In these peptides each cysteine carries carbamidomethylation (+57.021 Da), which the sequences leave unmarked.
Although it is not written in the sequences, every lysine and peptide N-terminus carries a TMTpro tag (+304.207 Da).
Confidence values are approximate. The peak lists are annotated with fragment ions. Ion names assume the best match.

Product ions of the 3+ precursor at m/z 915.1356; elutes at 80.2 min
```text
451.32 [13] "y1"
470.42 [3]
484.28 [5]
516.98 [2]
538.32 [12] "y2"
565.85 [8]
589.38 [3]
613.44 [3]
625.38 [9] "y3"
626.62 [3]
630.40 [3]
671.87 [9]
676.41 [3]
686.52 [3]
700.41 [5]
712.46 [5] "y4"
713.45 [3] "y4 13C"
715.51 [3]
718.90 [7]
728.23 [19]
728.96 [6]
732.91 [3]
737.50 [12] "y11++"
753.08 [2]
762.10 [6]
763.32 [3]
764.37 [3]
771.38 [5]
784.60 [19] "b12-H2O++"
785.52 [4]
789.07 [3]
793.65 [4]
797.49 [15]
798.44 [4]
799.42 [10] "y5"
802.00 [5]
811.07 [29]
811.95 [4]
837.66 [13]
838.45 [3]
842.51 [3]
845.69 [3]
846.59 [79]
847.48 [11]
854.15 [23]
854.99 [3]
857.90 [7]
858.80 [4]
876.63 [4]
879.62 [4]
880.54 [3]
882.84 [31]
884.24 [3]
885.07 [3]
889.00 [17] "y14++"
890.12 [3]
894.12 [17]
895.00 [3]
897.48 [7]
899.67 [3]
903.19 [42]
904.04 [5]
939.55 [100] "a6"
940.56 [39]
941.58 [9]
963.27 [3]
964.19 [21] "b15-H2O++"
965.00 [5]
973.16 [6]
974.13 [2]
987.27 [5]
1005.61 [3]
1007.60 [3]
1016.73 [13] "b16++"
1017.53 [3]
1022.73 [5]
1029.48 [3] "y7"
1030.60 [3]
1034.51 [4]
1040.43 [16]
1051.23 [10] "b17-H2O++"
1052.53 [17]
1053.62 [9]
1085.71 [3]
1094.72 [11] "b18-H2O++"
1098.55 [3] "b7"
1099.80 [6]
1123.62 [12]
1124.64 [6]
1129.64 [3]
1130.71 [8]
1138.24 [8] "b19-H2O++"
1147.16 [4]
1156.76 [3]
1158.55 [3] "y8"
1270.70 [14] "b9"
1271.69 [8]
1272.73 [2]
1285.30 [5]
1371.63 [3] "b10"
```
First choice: GLEYAEMTATTLETESSSSK
Posterior probability: 90%
Formula: C104[13C]14H193N23[15N]4O44S; Precursor error: +3.0 ppm; Share of listed intensity explained: 31%; Protein: Neurobeachin (NBEA, Q8NFP9); Protein's organism: Homo sapiens

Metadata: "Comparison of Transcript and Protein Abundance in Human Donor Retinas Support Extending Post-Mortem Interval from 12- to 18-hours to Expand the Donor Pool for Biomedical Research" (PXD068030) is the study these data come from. The sample was taken from Homo sapiens. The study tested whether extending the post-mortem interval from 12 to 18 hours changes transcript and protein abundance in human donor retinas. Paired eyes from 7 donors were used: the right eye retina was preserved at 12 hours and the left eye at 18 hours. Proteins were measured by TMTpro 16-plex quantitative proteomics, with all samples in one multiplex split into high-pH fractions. Sample details: material: retina (macular punch inferior to fovea); mixed in multiplex: post-mortem interval 12 h and 18 h, 7 donors; fraction: high pH fraction 22% acetonitrile. Digestion: trypsin. The spectra come from Orbitrap Eclipse, and fragmentation was by CID. Fragments were measured at unit resolution, so match them within 0.5 m/z.